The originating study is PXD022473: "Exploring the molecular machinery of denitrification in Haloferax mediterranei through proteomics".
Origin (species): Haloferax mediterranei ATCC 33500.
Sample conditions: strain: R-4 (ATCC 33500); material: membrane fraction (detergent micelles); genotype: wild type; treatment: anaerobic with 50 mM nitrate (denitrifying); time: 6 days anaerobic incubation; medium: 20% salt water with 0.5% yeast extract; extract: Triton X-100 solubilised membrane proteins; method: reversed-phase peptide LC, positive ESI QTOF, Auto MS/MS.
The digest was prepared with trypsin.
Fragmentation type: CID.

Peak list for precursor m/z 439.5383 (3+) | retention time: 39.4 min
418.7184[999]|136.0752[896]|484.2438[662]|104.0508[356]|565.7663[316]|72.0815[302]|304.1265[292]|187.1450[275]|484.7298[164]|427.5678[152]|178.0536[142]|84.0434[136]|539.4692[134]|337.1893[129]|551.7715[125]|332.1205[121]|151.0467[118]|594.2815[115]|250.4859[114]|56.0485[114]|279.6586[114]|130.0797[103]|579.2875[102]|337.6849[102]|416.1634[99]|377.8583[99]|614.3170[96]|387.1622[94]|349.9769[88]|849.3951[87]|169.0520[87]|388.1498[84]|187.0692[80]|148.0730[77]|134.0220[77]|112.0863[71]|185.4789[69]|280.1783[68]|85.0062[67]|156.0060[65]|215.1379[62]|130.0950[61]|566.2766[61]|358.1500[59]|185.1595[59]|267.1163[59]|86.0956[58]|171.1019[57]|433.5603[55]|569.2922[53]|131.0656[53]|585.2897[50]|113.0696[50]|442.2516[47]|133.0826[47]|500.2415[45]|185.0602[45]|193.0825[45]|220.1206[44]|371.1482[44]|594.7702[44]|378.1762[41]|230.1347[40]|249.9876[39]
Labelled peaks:
immonium E-H2O	84.04
immonium L/I	86.10
immonium M	104.05
immonium R-NH3	112.09
immonium Y	136.08
b(2)	187.07
b(3)-H2O	332.12
y(5)++	337.19
y(6)++	418.72
y(7)++	484.24
y(8)++	565.77
y(9)-H2O++	585.29
y(9)++	594.28
Best candidate: EGYMYDLNRR
Est. probability: 99%
Monoisotopic mass: 1315.5979 Da
Precursor error: -3.7 ppm
Matched intensity: 46%
Cleavages seen: 5 of 9
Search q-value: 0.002
Observed mass: 1315.593 Da